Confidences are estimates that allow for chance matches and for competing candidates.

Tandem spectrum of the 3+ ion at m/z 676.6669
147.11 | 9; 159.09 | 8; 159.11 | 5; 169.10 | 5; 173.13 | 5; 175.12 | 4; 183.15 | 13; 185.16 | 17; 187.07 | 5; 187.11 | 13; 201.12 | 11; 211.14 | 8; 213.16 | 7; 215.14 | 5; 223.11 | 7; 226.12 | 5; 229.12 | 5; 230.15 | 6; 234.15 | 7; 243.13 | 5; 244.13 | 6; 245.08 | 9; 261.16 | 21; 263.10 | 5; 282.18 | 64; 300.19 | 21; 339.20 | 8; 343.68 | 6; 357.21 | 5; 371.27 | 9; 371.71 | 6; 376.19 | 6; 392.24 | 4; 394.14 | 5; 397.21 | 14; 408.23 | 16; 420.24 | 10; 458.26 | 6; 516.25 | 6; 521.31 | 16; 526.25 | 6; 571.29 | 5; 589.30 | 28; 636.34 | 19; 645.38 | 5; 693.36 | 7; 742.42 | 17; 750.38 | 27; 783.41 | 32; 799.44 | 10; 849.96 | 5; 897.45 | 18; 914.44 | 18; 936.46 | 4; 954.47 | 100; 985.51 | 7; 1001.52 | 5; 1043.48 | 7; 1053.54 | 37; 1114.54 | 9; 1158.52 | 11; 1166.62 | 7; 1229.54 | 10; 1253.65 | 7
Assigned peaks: {"y1": 147.11, "y2": 261.16, "y3": 408.23, "y4": 521.31, "y5": 636.34, "y6": 783.41, "y7": 914.44, "y8": 1043.48, "y9": 1158.52, "y10": 1229.54, "b2": 230.15, "b4": 458.26, "b5": 589.30, "b6++": 343.68, "b7": 799.44, "b9": 985.51, "b10": 1114.54, "y2-NH3": 244.13, "b5-H2O": 571.29, "internal PLA": 282.18, "internal KEV-H2O": 339.20, "internal KEV": 357.21, "internal FDL": 376.19, "internal MFD": 394.14, "internal PLAD": 397.21, "internal PLADE": 526.25}
Candidate: TKEVMPLADEMFDLFNK, probability 99%
Modified residues: none
Formula: C91H142N20O28S2
Calculated monoisotopic mass: 2026.9744 Da
Intensity explained: 44%
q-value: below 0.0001
Measured neutral mass: 2026.979 Da
Likely co-fragmented peptide: VSLVGFGSWSVSK [z=2] - b2 187.11, y2 234.15, b3 300.19, y4 420.24, y6 693.36, y7 750.38, y8 897.45, y9 954.47, y10 1053.54, y11 1166.62, y12 1253.65

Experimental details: Species of origin: Maribacter sp. MAR_2009_72. Recorded for this sample: strain: MAR_2009_72 (DSM 29384); material: cells; medium: HaHa_100V with 0.3 g/L casamino acids; treatment: galactose; dose: 2 g/L; time: harvest at OD600 0.25. Digest: trypsin. Instrument: Q Exactive HF (fragmentation by HCD).